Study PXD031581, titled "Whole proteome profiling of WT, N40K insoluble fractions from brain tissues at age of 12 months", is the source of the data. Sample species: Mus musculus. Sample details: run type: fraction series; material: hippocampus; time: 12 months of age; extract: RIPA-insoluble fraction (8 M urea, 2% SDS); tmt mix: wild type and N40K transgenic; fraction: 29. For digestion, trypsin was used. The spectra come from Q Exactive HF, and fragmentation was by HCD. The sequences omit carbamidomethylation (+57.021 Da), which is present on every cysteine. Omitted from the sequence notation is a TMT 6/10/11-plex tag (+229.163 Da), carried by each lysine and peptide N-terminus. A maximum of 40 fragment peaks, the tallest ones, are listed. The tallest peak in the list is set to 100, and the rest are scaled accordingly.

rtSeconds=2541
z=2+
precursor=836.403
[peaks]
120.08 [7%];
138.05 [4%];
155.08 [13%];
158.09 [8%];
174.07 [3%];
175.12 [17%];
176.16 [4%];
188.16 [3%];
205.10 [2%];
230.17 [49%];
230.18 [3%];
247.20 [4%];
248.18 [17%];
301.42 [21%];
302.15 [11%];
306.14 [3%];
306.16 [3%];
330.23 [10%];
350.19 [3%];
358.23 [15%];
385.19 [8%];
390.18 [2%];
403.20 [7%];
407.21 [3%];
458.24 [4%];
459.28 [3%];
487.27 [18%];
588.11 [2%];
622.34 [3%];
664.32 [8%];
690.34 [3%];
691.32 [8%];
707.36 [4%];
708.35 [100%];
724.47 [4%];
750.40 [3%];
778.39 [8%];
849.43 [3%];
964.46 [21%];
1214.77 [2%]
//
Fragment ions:
708.35 → y6
230.17 → cleaved tag
964.46 → b7
487.27 → b2
175.12 → y1
358.23 → b1
155.08 → internal PG
302.15 → internal PGF
330.23 → a1
158.09 → y1-NH3
691.32 → y6-NH3
778.39 → b5
120.08 → immonium F
403.20 → internal PGFT
707.36 → b4
306.14 → internal GFT
306.16 → y2
459.28 → a2
849.43 → b6
750.40 → a5
407.21 → y3
622.34 → a3
390.18 → y3-NH3
Candidate peptides:
- QEYGAADPGFTMR (very high)
Formula: C70[13C]4H111N18[15N]O23S; Bond coverage: 9 of 12; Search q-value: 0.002; Source protein: Leucine-rich repeat and calponin homology domain-containing protein 2 (Lrch2, Q3UMG5); Species: Mus musculus; Precursor neutral mass: 1670.791 Da; Residues the ladder does not order: Y3-G4, P8-F10